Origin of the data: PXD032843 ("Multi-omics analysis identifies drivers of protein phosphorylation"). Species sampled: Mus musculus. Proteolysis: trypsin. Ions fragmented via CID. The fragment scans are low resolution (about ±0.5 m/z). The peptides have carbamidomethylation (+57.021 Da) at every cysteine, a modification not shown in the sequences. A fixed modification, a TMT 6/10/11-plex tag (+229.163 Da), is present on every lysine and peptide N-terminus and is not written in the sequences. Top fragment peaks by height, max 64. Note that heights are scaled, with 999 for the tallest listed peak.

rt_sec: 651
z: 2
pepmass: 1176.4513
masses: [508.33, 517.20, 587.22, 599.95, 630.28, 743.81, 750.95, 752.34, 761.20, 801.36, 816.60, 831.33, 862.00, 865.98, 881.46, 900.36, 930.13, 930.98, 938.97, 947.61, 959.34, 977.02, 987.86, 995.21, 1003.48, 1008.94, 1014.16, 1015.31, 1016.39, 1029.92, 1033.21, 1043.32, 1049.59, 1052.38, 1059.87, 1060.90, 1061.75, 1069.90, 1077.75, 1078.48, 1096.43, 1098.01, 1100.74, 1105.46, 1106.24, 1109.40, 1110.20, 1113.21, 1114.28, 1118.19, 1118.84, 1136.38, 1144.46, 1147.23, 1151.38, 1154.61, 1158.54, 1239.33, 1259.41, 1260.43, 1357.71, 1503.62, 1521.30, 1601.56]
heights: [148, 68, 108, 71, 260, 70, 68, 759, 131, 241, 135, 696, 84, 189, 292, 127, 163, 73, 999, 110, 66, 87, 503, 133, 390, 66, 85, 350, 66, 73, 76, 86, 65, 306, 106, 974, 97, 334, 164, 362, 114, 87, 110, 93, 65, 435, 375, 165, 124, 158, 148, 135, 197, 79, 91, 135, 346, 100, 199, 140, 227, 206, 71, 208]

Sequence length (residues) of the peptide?
It has 15 residues.

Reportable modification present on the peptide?
Yes, the peptide has phosphorylation on S4.

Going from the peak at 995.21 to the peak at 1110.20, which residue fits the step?
Gap: 114.99 | Match: aspartate (D) | Residue mass: 115.03

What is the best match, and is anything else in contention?
#1 KEDS(ph)DEDEDEEDEDD (very high)

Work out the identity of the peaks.
- y6, 750.95
- y8, 995.21
- y9, 1110.20
- y10, 1239.33
- y12, 1521.30
- b1, 587.22
- b3, 831.33
- b5, 1113.21
- b7, 1357.71
- b8++, 743.81
- b9, 1601.56
- b9++, 801.36
- b12++, 987.86
- b13++, 1052.38
- b4-H3PO4, 900.36
- b5-H3PO4, 1015.31
- b5-NH3, 1096.43
- b6-H3PO4, 1144.46
- b7-H3PO4, 1259.41
- b7-H3PO4++, 630.28
- b9-H3PO4, 1503.62
- b9-H3PO4++, 752.34
- b11-H3PO4++, 881.46
- b12-H3PO4++, 938.97
- b13-H3PO4++, 1003.48
- b14-H3PO4++, 1060.90
- y7 or b10++, 865.98
- b5-H3PO4 iso1, 1016.39
- b5 iso1, 1114.28
- b7-H3PO4 iso1, 1260.43

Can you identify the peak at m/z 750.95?
It is y6 at m/z 750.95: the last 6 residues (EEDEDD), charge 1+.

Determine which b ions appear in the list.
b1, b3, b5, b7, b8, b9, b12 and b13.